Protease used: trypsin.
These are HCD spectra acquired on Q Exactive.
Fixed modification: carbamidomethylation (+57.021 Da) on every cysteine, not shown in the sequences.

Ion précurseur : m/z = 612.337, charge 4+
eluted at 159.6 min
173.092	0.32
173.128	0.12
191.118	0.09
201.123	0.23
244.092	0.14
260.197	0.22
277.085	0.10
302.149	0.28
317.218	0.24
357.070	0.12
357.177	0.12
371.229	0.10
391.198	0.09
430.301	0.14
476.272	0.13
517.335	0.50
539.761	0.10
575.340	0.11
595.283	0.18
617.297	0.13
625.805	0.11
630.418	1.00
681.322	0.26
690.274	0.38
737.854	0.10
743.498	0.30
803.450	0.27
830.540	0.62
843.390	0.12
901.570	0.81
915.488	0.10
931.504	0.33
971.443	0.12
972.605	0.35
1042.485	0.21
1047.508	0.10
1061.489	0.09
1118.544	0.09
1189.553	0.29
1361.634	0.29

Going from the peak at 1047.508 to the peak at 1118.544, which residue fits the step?
The interval measures 71.036 and matches alanine (A), residue mass 71.037.

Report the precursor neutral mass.
2445.319 Da, calculated as (m/z − 1.00728) × 4.

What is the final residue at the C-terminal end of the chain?
Lysine, i.e. K.

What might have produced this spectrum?
ATFAELREEADQLAASLLSLGIK
ID confidence: 0.99

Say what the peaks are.
630.418 is y6 | 901.570 is y9 | 830.540 is y8 | 517.335 is y5 | 972.605 is y10 | 173.092 is b2 | 743.498 is y7 | 1361.634 is b12 | 302.149 is b3-H2O | 681.322 is b12(2+) | 317.218 is y3 | 201.123 is int(SL) | 260.197 is y2 | 244.092 is int(DQ) | 430.301 is y4 | 617.297 is b11(2+) | 173.128 is int(SL-CO) | 357.177 is int(DQL) | 1047.508 is b9 | 737.854 is b13(2+) | 371.229 is int(LSLG) | 391.198 is b4 | 1118.544 is b10

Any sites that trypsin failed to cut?
missed=1; after R7.

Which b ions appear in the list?
b2, b4, b9, b10, b11, b12 and b13.

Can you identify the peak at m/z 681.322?
m/z 681.322 = b12(2+); the first 12 residues (ATFAELREEADQ), charge 2+.